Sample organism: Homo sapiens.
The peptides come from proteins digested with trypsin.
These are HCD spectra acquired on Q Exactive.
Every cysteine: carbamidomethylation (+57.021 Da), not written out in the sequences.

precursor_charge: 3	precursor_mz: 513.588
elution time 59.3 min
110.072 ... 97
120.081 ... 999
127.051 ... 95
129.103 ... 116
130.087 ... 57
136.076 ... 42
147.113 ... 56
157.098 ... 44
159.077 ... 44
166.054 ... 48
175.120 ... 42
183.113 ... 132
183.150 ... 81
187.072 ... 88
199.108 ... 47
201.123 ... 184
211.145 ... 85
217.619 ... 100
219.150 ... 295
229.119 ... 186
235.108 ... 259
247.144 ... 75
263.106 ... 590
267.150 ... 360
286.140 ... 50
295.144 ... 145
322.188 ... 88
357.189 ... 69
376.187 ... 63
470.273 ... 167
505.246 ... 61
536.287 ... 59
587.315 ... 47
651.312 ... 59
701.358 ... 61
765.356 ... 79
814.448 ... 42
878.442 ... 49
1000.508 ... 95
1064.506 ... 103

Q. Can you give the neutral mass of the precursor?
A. Neutral mass: 1537.742 Da; formula: (m/z − 1.00728) × 3.

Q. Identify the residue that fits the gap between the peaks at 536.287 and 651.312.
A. A residue mass of 115.027, that of aspartate (D), matches the observed gap of 115.025.

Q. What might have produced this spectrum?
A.
1) IDFVGELNDK[GG]M[Oxidation]K | 99%

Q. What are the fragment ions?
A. 120.081 is imm. F, 229.119 is b2, 201.123 is a2, 129.103 is y1-18, 1064.506 is y8, 1000.508 is y8-64, 765.356 is y5, 376.187 is b3, 701.358 is y5-64, 651.312 is y4, 536.287 is y3, 130.087 is y1-17, 147.113 is y1, 286.140 is internal-VGE, 878.442 is y6, 587.315 is y4-64, 814.448 is y6-64